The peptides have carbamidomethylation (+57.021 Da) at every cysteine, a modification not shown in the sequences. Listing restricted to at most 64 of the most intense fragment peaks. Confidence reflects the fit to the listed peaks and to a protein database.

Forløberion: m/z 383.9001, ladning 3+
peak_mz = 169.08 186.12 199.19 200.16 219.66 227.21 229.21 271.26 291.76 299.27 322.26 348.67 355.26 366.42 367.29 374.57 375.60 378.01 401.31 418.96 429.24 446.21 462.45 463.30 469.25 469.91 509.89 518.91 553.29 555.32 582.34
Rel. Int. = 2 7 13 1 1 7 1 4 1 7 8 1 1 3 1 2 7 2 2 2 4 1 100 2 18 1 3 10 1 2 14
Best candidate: LISGLLDYKK, near certain
PTMs: none; Chemical formula: C54H92N12O15; Error: -1.8 ppm; Intensity explained: 63%; Cleavages seen: 3 of 9; Precursor neutral mass: 1148.678 Da; Order taken from the database: S3-L6, D7-K10
Explained peaks: 462.45 y8²⁺ | 199.19 a2 | 518.91 y9²⁺ | 227.21 b2 | 299.27 b6²⁺ | 429.24 b8-H2O²⁺ | 509.89 y9-H2O²⁺ | 378.01 precursor-H2O³⁺

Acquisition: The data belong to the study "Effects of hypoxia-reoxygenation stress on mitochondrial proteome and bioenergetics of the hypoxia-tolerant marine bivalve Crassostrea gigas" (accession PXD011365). The sample originates from Magallana gigas. The sample: material: gill mitochondria; extract: phosphoprotein-enriched mitochondrial proteins. Cleaved with trypsin. Expect fragment mass errors of up to 0.5 m/z.